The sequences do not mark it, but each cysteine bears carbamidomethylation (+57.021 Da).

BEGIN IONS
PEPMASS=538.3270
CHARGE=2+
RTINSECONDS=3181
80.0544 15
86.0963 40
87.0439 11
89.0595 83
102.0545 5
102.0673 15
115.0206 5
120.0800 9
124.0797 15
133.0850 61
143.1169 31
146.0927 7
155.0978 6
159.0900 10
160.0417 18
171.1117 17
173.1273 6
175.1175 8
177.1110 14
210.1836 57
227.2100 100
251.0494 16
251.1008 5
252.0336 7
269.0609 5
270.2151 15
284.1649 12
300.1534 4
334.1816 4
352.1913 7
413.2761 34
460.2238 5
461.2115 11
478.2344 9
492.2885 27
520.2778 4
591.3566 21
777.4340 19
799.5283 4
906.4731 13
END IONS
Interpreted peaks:
imm L/I	86.10
imm F	120.08
imm W	159.09
y1	175.12
b5-NH3++	284.16
y4	492.29
y6	777.43
Assignment: KAVVWGLFR (prob. 0.85)
Modified residues: none; Theoretical neutral mass: 1074.6338 Da; Bonds covered: 3 of 8; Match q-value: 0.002; Protein: DmX-like protein 2 (DMXL2, Q8TDJ6); Taxon: Homo sapiens; Stretches of unproven order: K1-V3, V4-W5, G6-F8

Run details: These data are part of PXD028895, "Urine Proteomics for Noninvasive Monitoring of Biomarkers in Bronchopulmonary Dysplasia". Sample origin: Homo sapiens. Experimental condition: material: urine; time: within 72 hours of birth; extract: MStern Blotting tryptic digest. Proteins were subjected to digestion with trypsin. Mass spectrometer: Q Exactive. Fragmentation method: HCD.